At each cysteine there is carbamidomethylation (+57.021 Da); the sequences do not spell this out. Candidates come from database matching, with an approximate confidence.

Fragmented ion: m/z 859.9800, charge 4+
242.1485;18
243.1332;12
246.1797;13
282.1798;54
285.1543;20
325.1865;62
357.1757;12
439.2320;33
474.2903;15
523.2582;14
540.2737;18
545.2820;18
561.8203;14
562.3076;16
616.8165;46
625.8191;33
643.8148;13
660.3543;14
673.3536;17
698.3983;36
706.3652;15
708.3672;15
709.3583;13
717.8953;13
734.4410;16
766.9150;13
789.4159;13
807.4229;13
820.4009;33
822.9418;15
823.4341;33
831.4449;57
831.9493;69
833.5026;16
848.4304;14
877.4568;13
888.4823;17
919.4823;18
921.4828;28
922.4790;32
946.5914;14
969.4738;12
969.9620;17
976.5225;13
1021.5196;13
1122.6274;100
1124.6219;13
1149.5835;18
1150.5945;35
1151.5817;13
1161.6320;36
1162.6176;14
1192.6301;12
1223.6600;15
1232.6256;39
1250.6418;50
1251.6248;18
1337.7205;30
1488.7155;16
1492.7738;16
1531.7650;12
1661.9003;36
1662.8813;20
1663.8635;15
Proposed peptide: VNTEIVDHLQTIVSLLPNLNTPDLVHAMIVK
Confidence in the match: 0.90
PTMs: none
Calculated mass: 3435.8800 Da
Precursor mass error: +3.2 ppm
Cleavages seen: 10 of 30
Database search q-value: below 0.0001
Protein: MPN domain-containing protein (PTTT1_LOCUS802, A0A8J9WYC5)
Protein positions: 157-187
Taxon: Phaeodactylum tricornutum
Observed mass: 3435.891 Da
Ion assignments: 242.1485 is internal LQ; 243.1332 is internal EI; 246.1797 is y2; 325.1865 is internal LPN; 540.2737 is b5-NH3; 561.8203 is y10++; 616.8165 is b11-H2O++; 625.8191 is b11++; 660.3543 is y12-H2O++; 673.3536 is b12-H2O++; 698.3983 is y6; 822.9418 is b15-H2O++; 823.4341 is b15-NH3++; 831.4449 is y15++; 831.9493 is b15++; 888.4823 is b16++; 1021.5196 is b9; 1122.6274 is y10; 1149.5835 is b10; 1223.6600 is y11; 1232.6256 is b11-H2O; 1250.6418 is b11; 1337.7205 is y12; 1661.9003 is y15; 1662.8813 is b15

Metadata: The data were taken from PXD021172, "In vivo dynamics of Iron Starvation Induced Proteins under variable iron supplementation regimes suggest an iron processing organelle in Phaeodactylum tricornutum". The sample under study is from Phaeodactylum tricornutum. Experimental condition: material: cells. The proteins underwent trypsin digestion. Mass spectrometer used: Q Exactive Plus.